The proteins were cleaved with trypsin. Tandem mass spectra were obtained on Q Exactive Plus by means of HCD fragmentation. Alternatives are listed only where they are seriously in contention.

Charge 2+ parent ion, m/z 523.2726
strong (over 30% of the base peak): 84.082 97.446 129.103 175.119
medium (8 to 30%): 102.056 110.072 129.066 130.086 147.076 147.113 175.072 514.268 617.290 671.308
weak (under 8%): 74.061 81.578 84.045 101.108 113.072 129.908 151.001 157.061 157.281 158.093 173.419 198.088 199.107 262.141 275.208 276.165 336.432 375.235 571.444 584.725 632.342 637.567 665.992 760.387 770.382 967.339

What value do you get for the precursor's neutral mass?
M = (m/z − 1.00728) × 2 = 1044.531 Da.

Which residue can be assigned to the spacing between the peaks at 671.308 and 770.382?
Taking the difference yields 99.074, in agreement with valine (V), residue mass 99.068.

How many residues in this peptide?
The peptide has 8 residues.

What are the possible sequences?
1. ERQQEVTR (99%)

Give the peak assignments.
74.06 imm T, 84.05 imm E-H2O, 102.06 a1, 158.09 y1-NH3, 175.12 y1, 276.17 y2, 375.24 y3, 514.27 precursor-H2O++, 632.34 y5, 671.31 b5, 760.39 y6, 770.38 b6